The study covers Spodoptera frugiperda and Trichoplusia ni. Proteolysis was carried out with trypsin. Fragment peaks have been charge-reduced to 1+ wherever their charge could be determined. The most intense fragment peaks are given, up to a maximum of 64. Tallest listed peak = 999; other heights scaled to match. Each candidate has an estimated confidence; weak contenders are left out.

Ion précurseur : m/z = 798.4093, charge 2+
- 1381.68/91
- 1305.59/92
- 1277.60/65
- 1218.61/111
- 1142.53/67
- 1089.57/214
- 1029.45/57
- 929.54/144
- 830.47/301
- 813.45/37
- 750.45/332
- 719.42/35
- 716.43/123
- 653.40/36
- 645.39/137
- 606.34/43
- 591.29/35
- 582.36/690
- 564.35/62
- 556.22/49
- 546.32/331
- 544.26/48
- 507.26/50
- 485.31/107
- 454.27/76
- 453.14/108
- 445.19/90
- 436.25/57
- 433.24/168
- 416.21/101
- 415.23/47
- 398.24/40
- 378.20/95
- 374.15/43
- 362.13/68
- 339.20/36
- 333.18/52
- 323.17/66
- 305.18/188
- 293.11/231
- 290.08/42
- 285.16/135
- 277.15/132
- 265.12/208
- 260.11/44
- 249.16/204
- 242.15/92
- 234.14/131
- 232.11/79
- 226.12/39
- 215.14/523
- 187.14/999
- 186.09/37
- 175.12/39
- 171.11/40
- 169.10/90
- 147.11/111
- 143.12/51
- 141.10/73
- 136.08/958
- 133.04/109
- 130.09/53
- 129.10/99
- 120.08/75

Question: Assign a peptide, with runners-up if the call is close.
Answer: TLYEC(+57.02)VNAVLQASK (99%)

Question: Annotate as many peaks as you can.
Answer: 147.11 y1 | 234.14 y2 | 305.18 y3 | 433.24 y4 | 546.32 y5 | 645.39 y6 | 716.43 y7 | 830.47 y8 | 929.54 y9 | 1089.57 y10 | 1218.61 y11 | 1381.68 y12 | 215.14 b2 | 378.20 b3 | 129.10 y1-H2O | 130.09 y1-NH3 | 415.23 y4-H2O | 416.21 y4-NH3 | 813.45 y8-NH3 | 187.14 a2 | 143.12 int AV-CO | 171.11 int AV | 186.09 int NA | 232.11 int C(+57.02)V-CO | 242.15 int LQ | 249.16 int LY-CO | 260.11 int C(+57.02)V | 265.12 int YE-CO | 277.15 int LY | 285.16 int VNA | 290.08 int EC(+57.02) | 293.11 int YE | 374.15 int C(+57.02)VN | 445.19 int C(+57.02)VNA | 453.14 int YEC(+57.02) | 133.04 imm. C(cam) | 136.08 imm. Y

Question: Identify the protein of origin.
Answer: Large ribosomal subunit protein uL1 (RpL10A, Q963B6, Spodoptera frugiperda), residues 9 to 22; number of other genes with the same peptide: 2.

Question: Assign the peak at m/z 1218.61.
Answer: It is y11 at m/z 1218.61: the last 11 residues (ECVNAVLQASK), charge 1+.

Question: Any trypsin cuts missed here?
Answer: The peptide contains none.